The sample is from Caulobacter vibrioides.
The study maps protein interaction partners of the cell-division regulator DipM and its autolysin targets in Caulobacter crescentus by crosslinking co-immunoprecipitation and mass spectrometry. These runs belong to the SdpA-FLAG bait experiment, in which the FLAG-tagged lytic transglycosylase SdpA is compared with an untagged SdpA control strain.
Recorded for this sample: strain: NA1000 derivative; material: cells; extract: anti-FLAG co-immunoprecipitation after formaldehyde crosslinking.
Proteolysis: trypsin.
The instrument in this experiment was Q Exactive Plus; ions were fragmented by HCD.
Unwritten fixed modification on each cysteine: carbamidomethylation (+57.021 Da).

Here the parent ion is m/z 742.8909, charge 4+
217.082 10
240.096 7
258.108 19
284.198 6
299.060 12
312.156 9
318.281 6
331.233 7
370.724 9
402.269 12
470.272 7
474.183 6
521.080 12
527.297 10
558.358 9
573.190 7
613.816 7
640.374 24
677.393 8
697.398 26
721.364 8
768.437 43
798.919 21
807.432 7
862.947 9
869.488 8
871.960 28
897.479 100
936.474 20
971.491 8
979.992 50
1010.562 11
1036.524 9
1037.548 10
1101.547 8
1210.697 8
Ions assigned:
| m/z | ion |
|---|---|
| 331.233 | y_3 +ALK |
| 402.269 | y_4 +A |
| 558.358 | y_6 +GV |
| 807.432 | y_15^2 |
| 871.960 | y_16^2 +E |
| 936.474 | y_17^2 +E |
| 979.992 | y_18^2 +S |
| 1036.524 | y_19^2 +L |
| 470.272 | b_4 |
| 527.297 | b_5 +G |
| 640.374 | b_6 +L |
| 697.398 | b_7 +G |
| 768.437 | b_8 +A |
| 897.479 | b_9 +E |
| 1010.562 | b_10 +L |
| 613.816 | b_12^2 +SE |
| 798.919 | y_15-NH3^2 |
| 862.947 | y_16-H2O^2 |
| 971.491 | y_18-NH3^2 |
| 869.488 | a_9 |
| 217.082 | internal SE |
| 240.096 | internal EQ-H2O |
| 258.108 | internal EQ |
| 474.183 | internal SEEQ |
Call: LREAGLGAELSEEQFEDTAHKVGVAALK (90%)
PTMs: none | Calculated mass: 2967.5302 Da | Precursor mass error: +1.5 ppm | Bonds covered: 13 of 27 | Observed mass: 2967.534 Da | Residues the ladder does not order: L1-A4, Q14-V22, G23-V24, A26-K28